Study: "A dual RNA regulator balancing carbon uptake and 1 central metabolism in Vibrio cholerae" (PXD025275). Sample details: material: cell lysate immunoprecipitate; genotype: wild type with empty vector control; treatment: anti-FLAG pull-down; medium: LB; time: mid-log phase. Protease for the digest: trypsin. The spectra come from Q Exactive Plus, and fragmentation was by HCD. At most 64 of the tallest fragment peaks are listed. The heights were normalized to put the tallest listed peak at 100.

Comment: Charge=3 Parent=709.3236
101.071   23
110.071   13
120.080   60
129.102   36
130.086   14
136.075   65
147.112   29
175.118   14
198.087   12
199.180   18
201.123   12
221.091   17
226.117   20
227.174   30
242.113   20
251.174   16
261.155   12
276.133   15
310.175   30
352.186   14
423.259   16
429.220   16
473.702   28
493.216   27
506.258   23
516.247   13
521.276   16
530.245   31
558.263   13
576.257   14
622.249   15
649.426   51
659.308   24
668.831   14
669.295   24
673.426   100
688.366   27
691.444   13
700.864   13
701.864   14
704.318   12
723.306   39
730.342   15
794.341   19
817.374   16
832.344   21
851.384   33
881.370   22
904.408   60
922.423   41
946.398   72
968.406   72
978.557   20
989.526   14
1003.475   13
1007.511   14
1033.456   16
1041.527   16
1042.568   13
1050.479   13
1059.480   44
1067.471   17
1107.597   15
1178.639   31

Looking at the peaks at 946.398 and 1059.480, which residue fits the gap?
The gap comes to 113.082. The residue that fits is leucine or isoleucine (L/I), residue mass 113.084.

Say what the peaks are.
175.118 = y1 +R, 493.216 = y4 +GNM[+15.9949], 723.306 = y6 +TE, 794.341 = y7 +A, 881.370 = y8 +S, 968.406 = y9 +S, 1067.471 = y10 +V, 669.295 = b8, 946.398 = b10 +YN, 473.702 = b10++, 1059.480 = b11 +L, 530.245 = b11++, 817.374 = b17++, 429.220 = y4-CH4SO, 558.263 = y5-CH4SO, 659.308 = y6-CH4SO, 730.342 = y7-CH4SO, 904.408 = y9-CH4SO, 1003.475 = y10-CH4SO, 110.071 = immonium H, 136.075 = immonium Y

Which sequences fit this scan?
* TGHTSGAGYNLVSSATEGNM[+15.9949]R (near certain)

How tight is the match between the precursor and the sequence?
The theoretical value, m/z 709.3238, yields a relative error of -0.2 ppm.

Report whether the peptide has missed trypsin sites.
No missed cleavages.